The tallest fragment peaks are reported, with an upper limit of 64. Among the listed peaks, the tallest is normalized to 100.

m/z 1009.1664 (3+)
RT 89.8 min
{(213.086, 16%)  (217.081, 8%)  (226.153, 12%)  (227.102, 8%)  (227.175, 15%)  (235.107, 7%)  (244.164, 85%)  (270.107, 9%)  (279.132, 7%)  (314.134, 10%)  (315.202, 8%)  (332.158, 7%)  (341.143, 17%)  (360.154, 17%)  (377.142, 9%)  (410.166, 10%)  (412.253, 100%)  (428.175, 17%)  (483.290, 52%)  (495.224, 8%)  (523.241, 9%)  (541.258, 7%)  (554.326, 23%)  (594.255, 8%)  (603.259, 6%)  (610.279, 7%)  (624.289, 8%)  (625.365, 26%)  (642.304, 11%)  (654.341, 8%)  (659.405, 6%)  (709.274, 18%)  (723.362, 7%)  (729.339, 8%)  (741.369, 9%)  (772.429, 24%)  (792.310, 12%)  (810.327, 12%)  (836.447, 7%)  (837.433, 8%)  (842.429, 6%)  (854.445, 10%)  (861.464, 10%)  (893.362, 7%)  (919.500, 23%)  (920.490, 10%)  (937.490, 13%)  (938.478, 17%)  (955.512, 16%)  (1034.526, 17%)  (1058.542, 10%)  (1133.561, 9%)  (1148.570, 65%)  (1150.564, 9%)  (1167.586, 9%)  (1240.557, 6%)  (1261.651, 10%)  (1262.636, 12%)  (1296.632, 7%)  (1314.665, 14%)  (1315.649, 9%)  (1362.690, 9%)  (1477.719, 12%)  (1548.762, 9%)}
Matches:
  LLSPENSITPDFYADTINDFFAAAPAPK (99%)
Mods: none
Chemical formula: C140H205N31O44
Theoretical neutral mass: 3024.4757 Da
Precursor mass error: +0.6 ppm
Matched intensity: 78%
Cleavages seen: 20 of 27
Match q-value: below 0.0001
Source protein: 2-phosphoglycolate phosphatase (PGP, B7S3Q2)
Position in protein: 285-312
Species: Phaeodactylum tricornutum
Precursor neutral mass: 3024.477 Da
Residues the ladder does not order: S3-N6, I8-T9, P10-D11, P27-K28
Matched peaks: 213.086 = PD internal | 217.081 = DT internal | 226.153 = y2-H2O | 227.102 = PE internal | 227.175 = b2 | 235.107 = YA internal | 244.164 = y2 | 314.134 = SPE internal | 315.202 = y3 | 341.143 = PEN internal | 360.154 = PDF internal | 377.142 = NDF internal | 410.166 = DFF internal | 412.253 = y4 | 428.175 = SPEN internal | 483.290 = y5 | 541.258 = PENSI internal | 554.326 = y6 | 594.255 = PDFYA internal | 625.365 = y7 | 642.304 = PENSIT internal | 654.341 = b6 | 723.362 = b7-H2O | 741.369 = b7 | 772.429 = y8 | 836.447 = b8-H2O | 837.433 = b8-NH3 | 919.500 = y9 | 937.490 = b9-H2O | 938.478 = b9-NH3 | 955.512 = b9 | 1034.526 = y10 | 1148.570 = y11 | 1150.564 = b11-NH3 | 1167.586 = b11 | 1261.651 = y12 | 1296.632 = b12-H2O | 1314.665 = b12 | 1362.690 = y13 | 1477.719 = b13 | 1548.762 = b14

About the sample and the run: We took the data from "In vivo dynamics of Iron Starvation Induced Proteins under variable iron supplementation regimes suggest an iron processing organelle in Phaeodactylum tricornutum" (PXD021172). The sample analysed here came from Phaeodactylum tricornutum. Sample details: material: cells. Digestion of the proteins employed trypsin. Instrument: Q Exactive Plus.